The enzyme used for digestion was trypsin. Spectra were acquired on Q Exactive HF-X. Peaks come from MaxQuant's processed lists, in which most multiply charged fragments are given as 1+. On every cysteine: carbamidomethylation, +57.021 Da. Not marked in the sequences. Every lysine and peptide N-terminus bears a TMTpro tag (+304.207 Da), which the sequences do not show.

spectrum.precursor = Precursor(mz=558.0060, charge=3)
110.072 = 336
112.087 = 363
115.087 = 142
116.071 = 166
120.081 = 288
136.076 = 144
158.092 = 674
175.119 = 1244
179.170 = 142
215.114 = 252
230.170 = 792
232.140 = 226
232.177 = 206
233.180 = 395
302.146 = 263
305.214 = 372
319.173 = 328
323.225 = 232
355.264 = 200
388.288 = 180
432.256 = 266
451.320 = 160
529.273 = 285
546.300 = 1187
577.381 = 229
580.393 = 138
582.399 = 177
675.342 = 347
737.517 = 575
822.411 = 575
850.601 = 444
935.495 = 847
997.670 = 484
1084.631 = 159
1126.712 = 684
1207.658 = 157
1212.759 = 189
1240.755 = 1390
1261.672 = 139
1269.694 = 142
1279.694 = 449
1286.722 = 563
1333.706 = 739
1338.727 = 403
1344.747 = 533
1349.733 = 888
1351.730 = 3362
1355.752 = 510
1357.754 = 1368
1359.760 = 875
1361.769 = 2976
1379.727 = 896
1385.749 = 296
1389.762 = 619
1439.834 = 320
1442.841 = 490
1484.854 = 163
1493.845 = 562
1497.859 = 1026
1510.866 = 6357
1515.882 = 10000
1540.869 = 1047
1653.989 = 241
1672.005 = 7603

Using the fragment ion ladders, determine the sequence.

The neutral mass is 1670.996 Da for the 3+ precursor at m/z 558.0060.

For the y series, read from the C-terminus and start from water plus a proton (19.018):
y1 175.119: +156.101 = R
y2 232.140: +57.021 = G
y3 319.173: +87.033 = S
y4 432.256: +113.083 = L/I
y5 546.300: +114.044 = N
y6 675.342: +129.042 = E
y7 822.411: +147.069 = F
y8 935.495: +113.084 = L/I
Step from the last y ion to MH+: 736.51 = K(+304.21) with the terminal +304.21

Reading from the N-terminal end, the b series starts at a proton (1.007):
b1 737.517: +736.510 = K(+304.21) with the terminal +304.21
b2 850.601: +113.084 = L/I
b3 997.670: +147.069 = F
b4 1126.712: +129.042 = E
b5 1240.755: +114.043 = N

The matched sequence, KLFENLSGR, has a theoretical mass of 1670.996 Da. The ladders do not distinguish L from I.

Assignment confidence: 99%
Assignments: imm. R-17 (112.09); imm. F (120.08); y1-17 (158.09); y1 (175.12); y2-17 (215.11); y2 (232.14); y3-17 (302.15); tag ion (305.21); y3 (319.17); y4 (432.26); y5-17 (529.27); y5 (546.30); y6 (675.34); b1 (737.52); y7 (822.41); b2 (850.60); y8 (935.50); b3 (997.67); b4 (1126.71); a5 (1212.76); b5 (1240.76); precursor (1672.01)